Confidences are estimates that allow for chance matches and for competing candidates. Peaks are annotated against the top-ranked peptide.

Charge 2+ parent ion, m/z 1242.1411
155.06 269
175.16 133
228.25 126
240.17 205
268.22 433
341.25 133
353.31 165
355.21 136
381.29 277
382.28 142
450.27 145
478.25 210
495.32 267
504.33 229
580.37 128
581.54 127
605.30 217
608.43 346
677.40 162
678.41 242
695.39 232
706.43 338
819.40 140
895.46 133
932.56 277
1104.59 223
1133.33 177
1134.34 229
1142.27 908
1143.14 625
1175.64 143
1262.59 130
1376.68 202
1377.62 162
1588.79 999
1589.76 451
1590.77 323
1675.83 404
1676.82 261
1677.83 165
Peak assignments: y1 = 175.16, y4 = 504.33, y5 = 605.30, y6 = 706.43, y7 = 819.40, y8 = 932.56, y10 = 1104.59, y11 = 1175.64, y12 = 1262.59, y13 = 1376.68, y15 = 1588.79, y16 = 1675.83, y22(2+) = 1142.27, b4 = 355.21, b7 = 695.39, b9 = 895.46, y22-H2O(2+) = 1133.33, b5-H2O = 450.27, b7-H2O = 677.40, b7-NH3 = 678.41, y13 iso1 = 1377.62, y15 iso1 = 1589.76, y16 iso1 = 1676.82
Hits:
1. VTPGILNLSPDNSAGDLLTTSQNR - confident
Calculated monoisotopic mass: 2482.2663 Da; Precursor mass error: +0.5 ppm; Protein match: NAC-alpha domain-containing protein 1 (Nacad, Q5SWP3); Neutral mass: 2482.268 Da; Residues whose order the peaks leave open: V1-T2, P3-G4, I5-N7, P10-D11, G15-D16, S21-N23

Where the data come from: Sampled organism(s): Mus musculus. The study maps proteins that bind the glutamate receptor delta-1 (GluD1) at developing synapses, to explain how it organises inhibitory synapses. GluD1 was immunoprecipitated from synaptic membrane fractions of postnatal day 15 mouse brains in three independent replicates, each compared with a control pull-down using total rabbit IgG. The sample: strain: Swiss; material: brain synaptic membrane fraction; time: postnatal day 15; extract: immunoprecipitation, on-bead tryptic digest. The protease here was trypsin. Fragment spectra were generated by HCD and measured on Orbitrap Fusion Lumos. Low-resolution MS/MS; allow 0.5 m/z on fragment masses.